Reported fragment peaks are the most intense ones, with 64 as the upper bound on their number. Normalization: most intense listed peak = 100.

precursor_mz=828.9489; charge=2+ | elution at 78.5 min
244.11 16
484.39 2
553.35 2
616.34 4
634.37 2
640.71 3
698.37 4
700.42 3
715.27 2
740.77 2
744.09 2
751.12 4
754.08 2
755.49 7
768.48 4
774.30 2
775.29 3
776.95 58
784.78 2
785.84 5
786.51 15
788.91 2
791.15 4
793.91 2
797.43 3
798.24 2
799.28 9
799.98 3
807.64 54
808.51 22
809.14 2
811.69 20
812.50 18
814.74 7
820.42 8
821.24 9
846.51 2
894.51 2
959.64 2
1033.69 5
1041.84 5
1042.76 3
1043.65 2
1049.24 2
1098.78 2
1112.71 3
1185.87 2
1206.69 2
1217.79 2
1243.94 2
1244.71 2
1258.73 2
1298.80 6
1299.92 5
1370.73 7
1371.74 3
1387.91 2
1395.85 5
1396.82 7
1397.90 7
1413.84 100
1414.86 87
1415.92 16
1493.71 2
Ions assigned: y2 = 244.11; y6 = 616.34; b6 = 698.37; y13(2+) = 700.42; y14(2+) = 751.12; b7 = 811.69; b8-18 = 894.51; b10 = 1098.78; b11 = 1185.87; b12 = 1298.80; b12 iso1 = 1299.92; b13-18 = 1395.85; b13-17 = 1396.82; b13-17 iso1 = 1397.90; b13 = 1413.84; b13 iso1 = 1414.86
Possible peptides:
* [Carbamyl]-ITRGQVLTEGSIDPK (high)
Modified residues: carbamylation on the N-terminus
Calculated monoisotopic mass: 1655.8842 Da
Mass error: -0.6 ppm
Backbone bonds with an ion: 9 of 14
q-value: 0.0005

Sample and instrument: The sample is from Bacillus subtilis subsp. subtilis str. 168. Sample details: strain: 168 trp+; material: cells; extract: Lys-C digest; method: LTQ Orbitrap Elite, CID. Method used for fragmentation: CID. Expect fragment mass errors of up to 0.5 m/z.